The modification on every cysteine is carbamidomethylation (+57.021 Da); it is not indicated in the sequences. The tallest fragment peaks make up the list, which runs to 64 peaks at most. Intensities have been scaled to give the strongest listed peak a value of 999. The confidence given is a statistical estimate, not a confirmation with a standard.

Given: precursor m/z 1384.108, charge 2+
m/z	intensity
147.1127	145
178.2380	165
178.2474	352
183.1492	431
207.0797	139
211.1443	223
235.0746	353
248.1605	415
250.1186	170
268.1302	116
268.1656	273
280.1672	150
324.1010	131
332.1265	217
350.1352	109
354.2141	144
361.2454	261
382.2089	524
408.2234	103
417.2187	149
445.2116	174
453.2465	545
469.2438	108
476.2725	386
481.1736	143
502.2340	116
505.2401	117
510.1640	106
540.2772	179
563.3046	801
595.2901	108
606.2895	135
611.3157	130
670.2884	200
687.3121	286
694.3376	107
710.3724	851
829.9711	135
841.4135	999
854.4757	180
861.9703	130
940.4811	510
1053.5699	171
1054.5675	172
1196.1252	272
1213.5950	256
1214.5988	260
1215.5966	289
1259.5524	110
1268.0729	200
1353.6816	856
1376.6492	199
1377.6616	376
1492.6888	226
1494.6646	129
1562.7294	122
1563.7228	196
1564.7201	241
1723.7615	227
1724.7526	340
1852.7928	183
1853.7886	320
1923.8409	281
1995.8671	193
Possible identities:
#1 M(ox)SPLGNASAAECADYCIVMFSDLTK (very high, 99%)
Chemical formula: C116H183N29O41S4
Share of listed intensity explained: 60%
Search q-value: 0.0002
Fragment matches:
| m/z | ion |
|---|---|
| 147.1127 | y1 |
| 207.0797 | a2 |
| 235.0746 | b2 |
| 248.1605 | y2 |
| 268.1302 | b3-CH4SO |
| 268.1656 | internal-PLG |
| 332.1265 | b3 |
| 350.1352 | internal-ADY |
| 361.2454 | y3 |
| 382.2089 | internal-PLGN |
| 417.2187 | a4 |
| 445.2116 | b4 |
| 453.2465 | internal-PLGNA |
| 476.2725 | y4 |
| 481.1736 | internal-MFSD |
| 502.2340 | b5 |
| 510.1640 | internal-CADY |
| 540.2772 | internal-PLGNAS |
| 563.3046 | y5 |
| 670.2884 | b7-NH3 |
| 687.3121 | b7 |
| 710.3724 | y6 |
| 841.4135 | y7 |
| 940.4811 | y8 |
| 1053.5699 | y9 |
| 1054.5675 | y9 isotope |
| 1213.5950 | y10 |
| 1214.5988 | y10 isotope |
| 1215.5966 | y10 2nd isotope |
| 1376.6492 | y11 |
| 1562.7294 | y13 |
| 1563.7228 | y13 isotope |
| 1564.7201 | y13 2nd isotope |

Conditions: Sample organism: Prevotella intermedia ATCC 25611 = DSM 20706. Prevotella intermedia was fractionated into membrane, soluble, detergent-extracted inner membrane and outer membrane vesicle samples to characterise its O-glycoproteome. Some membrane and vesicle samples were partially deglycosylated with trifluoromethanesulfonic acid. Proteins were separated by SDS-PAGE into 12 gel segments, digested and analysed by LC-MS/MS. The proteins had been digested by trypsin. The mass spectrometer used was Orbitrap Fusion Lumos, with HCD as the fragmentation method.